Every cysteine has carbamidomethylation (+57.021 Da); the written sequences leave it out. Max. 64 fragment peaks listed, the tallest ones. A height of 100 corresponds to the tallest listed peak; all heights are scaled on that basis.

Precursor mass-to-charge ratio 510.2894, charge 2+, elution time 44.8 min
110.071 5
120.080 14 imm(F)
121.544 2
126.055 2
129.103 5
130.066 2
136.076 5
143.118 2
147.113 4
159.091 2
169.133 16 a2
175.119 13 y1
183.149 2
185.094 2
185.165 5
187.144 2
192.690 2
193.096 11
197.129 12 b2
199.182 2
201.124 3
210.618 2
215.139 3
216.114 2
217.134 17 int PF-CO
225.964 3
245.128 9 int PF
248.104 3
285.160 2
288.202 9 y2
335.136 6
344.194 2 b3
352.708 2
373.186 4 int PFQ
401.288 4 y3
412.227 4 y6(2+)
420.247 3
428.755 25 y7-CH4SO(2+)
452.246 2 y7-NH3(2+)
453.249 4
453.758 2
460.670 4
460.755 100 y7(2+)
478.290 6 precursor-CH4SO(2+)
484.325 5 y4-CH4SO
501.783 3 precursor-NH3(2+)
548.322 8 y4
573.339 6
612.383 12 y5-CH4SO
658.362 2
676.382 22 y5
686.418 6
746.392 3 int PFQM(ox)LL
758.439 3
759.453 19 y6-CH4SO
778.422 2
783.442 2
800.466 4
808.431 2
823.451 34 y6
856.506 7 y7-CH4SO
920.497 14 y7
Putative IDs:
1) VPFQM(ox)LLR (prob. 0.99)
Modifications: oxidation on M5
Molecular formula: C47H78N12O11S
Precursor error: +0.9 ppm
Explained intensity: 76%
Bond coverage: 7 of 7
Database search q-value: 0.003
Observed mass: 1018.564 Da
Termini: one end was not made by the enzyme

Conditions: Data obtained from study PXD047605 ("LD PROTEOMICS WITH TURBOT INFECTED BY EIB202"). The sample originates from Scophthalmus maximus. Experimental condition: material: liver lipid droplets; time: 48 hours post-injection; treatment: PBS injection (control). Proteins were cut into peptides with trypsin. For these measurements the instrument was Q Exactive HF and fragmentation was done by HCD.